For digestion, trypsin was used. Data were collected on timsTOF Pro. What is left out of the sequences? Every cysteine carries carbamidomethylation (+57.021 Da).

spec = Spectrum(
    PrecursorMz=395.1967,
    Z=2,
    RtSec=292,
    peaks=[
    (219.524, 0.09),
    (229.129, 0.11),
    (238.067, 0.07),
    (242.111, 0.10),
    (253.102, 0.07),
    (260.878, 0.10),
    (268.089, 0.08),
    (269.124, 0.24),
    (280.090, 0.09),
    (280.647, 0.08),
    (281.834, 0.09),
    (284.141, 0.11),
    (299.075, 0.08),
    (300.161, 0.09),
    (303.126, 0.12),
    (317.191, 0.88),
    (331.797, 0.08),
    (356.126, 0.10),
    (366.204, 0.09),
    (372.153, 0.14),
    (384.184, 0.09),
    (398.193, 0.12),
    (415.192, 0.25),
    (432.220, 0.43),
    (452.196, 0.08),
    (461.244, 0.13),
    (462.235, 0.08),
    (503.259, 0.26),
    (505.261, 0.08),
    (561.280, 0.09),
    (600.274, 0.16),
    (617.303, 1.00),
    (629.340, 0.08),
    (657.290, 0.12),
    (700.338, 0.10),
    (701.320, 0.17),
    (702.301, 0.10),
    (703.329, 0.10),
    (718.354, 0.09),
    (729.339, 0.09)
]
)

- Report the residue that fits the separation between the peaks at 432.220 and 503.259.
  A gap of 71.039 fits alanine (A), residue mass 71.037.

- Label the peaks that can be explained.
  y6 = 617.303, y3 = 317.191, y4 = 432.220, y5 = 503.259, y4-NH3 = 415.192, b3-H2O = 269.124, y7-NH3 = 701.320, y6-NH3 = 600.274, internal NADA = 372.153, y2-NH3 = 229.129, y7-H2O = 700.338, y3-NH3 = 300.161, y7 = 718.354

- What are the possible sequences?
  ATNADAAR
Certainty: 0.99

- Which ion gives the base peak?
  The signal at m/z 617.303 is annotated y6: the last 6 residues (NADAAR), charge 1+.